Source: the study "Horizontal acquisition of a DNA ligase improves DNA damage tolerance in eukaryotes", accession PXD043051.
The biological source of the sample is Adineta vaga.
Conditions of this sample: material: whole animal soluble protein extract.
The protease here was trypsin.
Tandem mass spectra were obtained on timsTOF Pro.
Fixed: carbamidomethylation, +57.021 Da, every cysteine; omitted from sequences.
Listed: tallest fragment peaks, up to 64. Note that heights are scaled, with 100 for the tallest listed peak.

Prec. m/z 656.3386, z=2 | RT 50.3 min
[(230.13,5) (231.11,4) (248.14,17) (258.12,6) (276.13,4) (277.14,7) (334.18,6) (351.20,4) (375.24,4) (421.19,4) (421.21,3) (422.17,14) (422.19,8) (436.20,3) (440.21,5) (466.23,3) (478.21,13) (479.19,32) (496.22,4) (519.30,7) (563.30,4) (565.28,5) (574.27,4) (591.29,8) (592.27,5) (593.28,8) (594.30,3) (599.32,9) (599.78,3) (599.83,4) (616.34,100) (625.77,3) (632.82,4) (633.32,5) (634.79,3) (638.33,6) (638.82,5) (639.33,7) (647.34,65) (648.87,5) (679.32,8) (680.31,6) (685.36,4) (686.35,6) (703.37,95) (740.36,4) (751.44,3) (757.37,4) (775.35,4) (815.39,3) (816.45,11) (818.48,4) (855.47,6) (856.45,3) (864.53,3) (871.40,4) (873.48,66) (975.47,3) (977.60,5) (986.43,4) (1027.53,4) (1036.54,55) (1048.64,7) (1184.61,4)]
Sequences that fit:
- QFYGLSPGSLSR (99%)
PTMs: none
Calculated monoisotopic mass: 1310.6619 Da
Precursor error: +0.6 ppm
Share of listed intensity explained: 76%
Cleavages seen: 7 of 11
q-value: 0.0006
Precursor neutral mass: 1310.663 Da
Residues the ladder does not order: Q1-F2, G8-S9, L10-R12
Labelled peaks:
248.14 → a2
258.12 → b2-18
276.13 → b2
334.18 → int. YGL
375.24 → y3
421.19 → b3-18
422.17 → b3-17
478.21 → b4-18
479.19 → b4-17
496.22 → b4
519.30 → y5
591.29 → b5-18
592.27 → b5-17
599.32 → y6-17
616.34 → y6
647.34 → p-18^2
679.32 → b6-17
685.36 → y7-18
686.35 → y7-17
703.37 → y7
816.45 → y8
855.47 → y9-18
856.45 → y9-17
873.48 → y9
1036.54 → y10